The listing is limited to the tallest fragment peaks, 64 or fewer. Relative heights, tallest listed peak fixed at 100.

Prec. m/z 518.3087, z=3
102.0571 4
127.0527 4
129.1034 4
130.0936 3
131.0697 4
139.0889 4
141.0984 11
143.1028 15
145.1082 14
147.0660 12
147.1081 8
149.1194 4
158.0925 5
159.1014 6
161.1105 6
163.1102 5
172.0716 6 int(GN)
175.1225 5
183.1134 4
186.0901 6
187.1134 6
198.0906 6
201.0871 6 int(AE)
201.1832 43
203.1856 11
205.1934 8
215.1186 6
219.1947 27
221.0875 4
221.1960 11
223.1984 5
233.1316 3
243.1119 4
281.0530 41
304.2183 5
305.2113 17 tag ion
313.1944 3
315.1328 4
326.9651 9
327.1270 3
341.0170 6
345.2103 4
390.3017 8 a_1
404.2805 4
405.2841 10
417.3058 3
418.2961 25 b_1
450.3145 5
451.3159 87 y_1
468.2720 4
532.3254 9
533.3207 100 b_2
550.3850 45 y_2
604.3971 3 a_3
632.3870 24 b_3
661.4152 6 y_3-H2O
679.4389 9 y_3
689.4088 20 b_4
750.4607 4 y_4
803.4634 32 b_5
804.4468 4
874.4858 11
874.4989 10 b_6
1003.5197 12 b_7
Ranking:
  (+304.21)-LDVGNAEVK(+304.21) [0.99]
Modified residues: an iTRAQ 8-plex tag on the N-terminus and an iTRAQ 8-plex tag on K9; Formula: C54[13C]14H117N17[15N]2O21; Calculated monoisotopic mass: 1551.9082 Da; Intensity explained: 52%; Backbone bonds with an ion: 8 of 8; Protein: B-cell receptor-associated protein 31 (BCAP31, P51572); Residues the ladder does not order: none

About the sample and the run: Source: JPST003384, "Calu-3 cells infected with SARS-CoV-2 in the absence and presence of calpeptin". In terms of species, the sample is from Homo sapiens. Sample conditions: strain: Calu-3; material: cells. enzyme=trypsin. Recorded on TripleTOF 5600.